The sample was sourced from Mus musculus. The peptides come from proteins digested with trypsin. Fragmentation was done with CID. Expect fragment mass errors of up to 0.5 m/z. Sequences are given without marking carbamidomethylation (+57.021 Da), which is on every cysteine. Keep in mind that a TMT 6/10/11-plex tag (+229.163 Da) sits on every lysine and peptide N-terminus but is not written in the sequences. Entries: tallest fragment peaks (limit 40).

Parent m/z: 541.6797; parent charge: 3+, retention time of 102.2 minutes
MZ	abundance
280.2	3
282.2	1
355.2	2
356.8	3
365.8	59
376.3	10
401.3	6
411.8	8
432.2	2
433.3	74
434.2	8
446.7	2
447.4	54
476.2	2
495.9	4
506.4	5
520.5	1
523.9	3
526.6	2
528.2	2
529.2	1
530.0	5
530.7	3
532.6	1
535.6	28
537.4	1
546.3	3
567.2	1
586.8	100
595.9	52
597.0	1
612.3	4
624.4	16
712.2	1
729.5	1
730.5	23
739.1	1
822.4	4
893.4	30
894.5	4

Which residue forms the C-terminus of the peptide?
That is lysine (K).

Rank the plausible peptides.
TPLAPLAPSLGK
ID confidence: very high

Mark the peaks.
y(5)++	365.8
y(1)	376.3
y(6)++	401.3
b(6)++	411.8
y(2)	433.3
y(2) isotope	434.2
b(7)++	447.4
b(8)++	495.9
y(8)++	506.4
precursor-H2O+++	535.6
y(3)	546.3
b(10)-H2O++	586.8
b(10)++	595.9
b(4)	612.3
b(11)++	624.4
y(5)	730.5
b(6)	822.4
b(7)	893.4
b(7) isotope	894.5

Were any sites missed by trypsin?
No.

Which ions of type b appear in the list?
b4, b6, b7, b8, b10 and b11.

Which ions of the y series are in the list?
y1, y2, y3, y5, y6 and y8.

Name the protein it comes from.
Neuron navigator 1 (Nav1, Q8CH77), residues 162 to 173.